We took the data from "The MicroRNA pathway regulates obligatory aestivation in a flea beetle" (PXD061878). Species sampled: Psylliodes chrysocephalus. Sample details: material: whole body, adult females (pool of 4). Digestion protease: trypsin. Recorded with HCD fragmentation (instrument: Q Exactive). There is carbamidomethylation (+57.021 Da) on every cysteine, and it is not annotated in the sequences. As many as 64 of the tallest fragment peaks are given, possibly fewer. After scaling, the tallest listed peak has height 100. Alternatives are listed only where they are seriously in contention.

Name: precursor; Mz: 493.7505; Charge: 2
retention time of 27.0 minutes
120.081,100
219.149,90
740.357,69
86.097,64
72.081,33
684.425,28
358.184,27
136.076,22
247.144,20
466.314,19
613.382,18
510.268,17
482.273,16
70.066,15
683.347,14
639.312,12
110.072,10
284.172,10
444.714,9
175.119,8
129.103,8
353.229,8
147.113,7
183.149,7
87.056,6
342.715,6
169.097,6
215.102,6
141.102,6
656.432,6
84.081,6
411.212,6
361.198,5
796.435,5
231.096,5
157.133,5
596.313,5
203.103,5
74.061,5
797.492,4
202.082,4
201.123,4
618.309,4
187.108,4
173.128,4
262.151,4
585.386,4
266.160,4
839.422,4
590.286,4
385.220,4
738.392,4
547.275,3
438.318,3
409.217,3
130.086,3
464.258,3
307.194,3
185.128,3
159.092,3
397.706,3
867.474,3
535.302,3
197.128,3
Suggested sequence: FVTETFSR (prob. 99%)
Mods: none
Calculated monoisotopic mass: 985.4869 Da
Share of listed intensity explained: 48%
Backbone bonds with an ion: 7 of 7
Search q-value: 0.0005
Protein: 3-hydroxyacyl-CoA dehydrogenase (PSYICH_LOCUS1880, A0A9P0CG67)
Location: 86-93
Neutral mass: 985.486 Da
Order taken from the database: none
Ions assigned: 72.081: immonium V, 74.061: immonium T, 120.081: immonium F, 173.128: internal VT-CO, 175.119: y1, 201.123: internal VT, 203.103: internal TE-CO, 219.149: a2, 231.096: internal TE, 247.144: b2, 262.151: y2, 409.217: y3, 411.212: y7-H2O^2, 510.268: y4, 639.312: y5, 740.357: y6, 839.422: y7
Further peaks fit a co-eluting peptide: RPVIFALSNPTHK, charge 3, m/z 493.95; its peaks: 147.113: y1, 284.172: y2, 353.229: b3, 385.220: y3, 466.314: b4, 482.273: y4, 596.313: y5, 613.382: b5, 683.347: y6, 796.435: y7, 867.474: y8